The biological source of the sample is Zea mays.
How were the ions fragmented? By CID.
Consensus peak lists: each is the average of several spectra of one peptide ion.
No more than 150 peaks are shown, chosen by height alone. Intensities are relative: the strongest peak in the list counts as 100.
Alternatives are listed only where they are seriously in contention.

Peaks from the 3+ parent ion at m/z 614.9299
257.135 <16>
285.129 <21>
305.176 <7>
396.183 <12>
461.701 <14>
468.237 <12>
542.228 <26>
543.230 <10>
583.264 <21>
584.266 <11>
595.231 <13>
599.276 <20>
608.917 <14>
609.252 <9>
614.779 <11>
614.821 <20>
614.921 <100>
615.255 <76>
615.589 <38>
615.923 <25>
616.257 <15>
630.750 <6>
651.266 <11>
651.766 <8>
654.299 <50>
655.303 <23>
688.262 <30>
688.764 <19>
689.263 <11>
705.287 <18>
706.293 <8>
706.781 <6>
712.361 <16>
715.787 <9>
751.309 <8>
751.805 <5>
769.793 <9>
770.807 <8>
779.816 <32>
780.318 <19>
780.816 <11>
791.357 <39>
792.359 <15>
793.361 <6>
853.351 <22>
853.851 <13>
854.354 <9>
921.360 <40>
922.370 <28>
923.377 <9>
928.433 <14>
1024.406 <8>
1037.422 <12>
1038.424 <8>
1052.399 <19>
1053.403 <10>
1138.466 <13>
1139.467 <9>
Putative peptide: HFGAEYTDMHADYTGK - very high
PTMs: none | Molecular formula: C81H111N21O27S | Calculated monoisotopic mass: 1841.7679 Da | Intensity explained: 91% | Backbone bonds with an ion: 13 of 15 | Protein match: Bifunctional dihydrofolate reductase-thymidylate synthase (DRTS, O81395) | Location: 349-364 | Residues whose order the peaks leave open: T14-K16
Fragment annotation:
257.135,a2+
285.129,b2+
305.176,y3+
396.183,y7++
461.701,y8++
468.237,y4+
542.228,b5+
543.230,b5+ isotope
583.264,y5+
584.266,y5+ isotope
595.231,b10++
608.917,prec-H2O+++
609.252,prec-H2O+++ isotope
614.921,prec+++
615.255,prec+++ isotope
615.589,prec+++ 2nd isotope
615.923,prec+++ 3rd isotope
630.750,b11++
651.266,y11++
651.766,y11++ isotope
654.299,y6+
655.303,y6+ isotope
688.262,b12++
688.764,b12++ isotope
689.263,b12++ 2nd isotope
705.287,b6+
706.293,b6+ isotope
706.781,y12-H2O++
715.787,y12++
751.309,y13++
751.805,y13++ isotope
769.793,b13++
770.807,y14-H2O++
779.816,y14++
780.318,y14++ isotope
780.816,y14++ 2nd isotope
791.357,y7+
792.359,y7+ isotope
793.361,y7+ 2nd isotope
853.351,y15++
853.851,y15++ isotope
854.354,y15++ 2nd isotope
921.360,b8+
922.370,b8+ isotope
923.377,b8+ 2nd isotope
1024.406,a9+
1037.422,y9+
1038.424,y9+ isotope
1052.399,b9+
1053.403,b9+ isotope
1138.466,y10+
1139.467,y10+ isotope